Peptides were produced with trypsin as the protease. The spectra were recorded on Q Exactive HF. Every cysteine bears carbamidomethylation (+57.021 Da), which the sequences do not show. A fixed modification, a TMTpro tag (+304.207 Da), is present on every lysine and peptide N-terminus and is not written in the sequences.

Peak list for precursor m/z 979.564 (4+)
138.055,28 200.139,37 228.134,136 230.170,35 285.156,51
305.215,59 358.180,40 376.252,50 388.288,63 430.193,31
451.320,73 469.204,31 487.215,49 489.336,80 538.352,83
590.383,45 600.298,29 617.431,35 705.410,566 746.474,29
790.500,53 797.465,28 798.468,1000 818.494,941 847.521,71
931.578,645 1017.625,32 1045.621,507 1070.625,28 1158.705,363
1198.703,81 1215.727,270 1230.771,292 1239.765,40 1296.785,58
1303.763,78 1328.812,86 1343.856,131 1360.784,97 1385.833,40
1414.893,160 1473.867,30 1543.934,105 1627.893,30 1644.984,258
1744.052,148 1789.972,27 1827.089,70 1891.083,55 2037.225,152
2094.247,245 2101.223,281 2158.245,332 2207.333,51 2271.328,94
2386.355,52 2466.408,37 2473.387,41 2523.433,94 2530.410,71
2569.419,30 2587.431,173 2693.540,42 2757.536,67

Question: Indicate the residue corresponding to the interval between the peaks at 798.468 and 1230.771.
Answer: The residue mass of lysine (K) with a TMTpro tag is 432.302, which matches the gap of 432.303.

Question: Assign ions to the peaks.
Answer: 451.320 = y1, 538.352 = y2, 798.468 = y4, 1230.771 = y5, 1343.856 = y6, 1414.893 = y7, 1543.934 = y8, 1644.984 = y9, 1744.052 = y10, 1891.083 = y11, 2101.223 = y13, 2158.245 = y14, 2271.328 = y15, 2386.355 = y16, 2473.387 = y17, 2530.410 = y18, 2587.431 = y19, 2757.536 = y21, 376.252 = b1, 489.336 = b2, 590.383 = b3, 705.410 = b4, 818.494 = b5, 931.578 = b6, 1045.621 = b7, 1158.705 = b8, 1215.727 = b9, 1328.812 = b10, 1385.833 = b11, 1827.089 = y11-CH4SO, 2037.225 = y13-CH4SO, 2094.247 = y14-CH4SO, 1070.625 = y14-H2O^2+, 2207.333 = y15-CH4SO, 2466.408 = y18-CH4SO, 2523.433 = y19-CH4SO, 2569.419 = y19-H2O, 2693.540 = y21-CH4SO, 1198.703 = b9-NH3, 1627.893 = b14-NH3, 790.500 = a5, 1017.625 = a7, 200.139 = int(IN-CO), 228.134 = int(IN), 285.156 = int(NIG), 358.180 = int(PLM[Oxidation]), 617.431 = int(ALK), 746.474 = int(EALK), 305.215 = whole tag

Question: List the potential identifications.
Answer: AITDIINIGIGGSDLGPLM[Oxidation]VTEALKPYSK
Est. probability: 0.99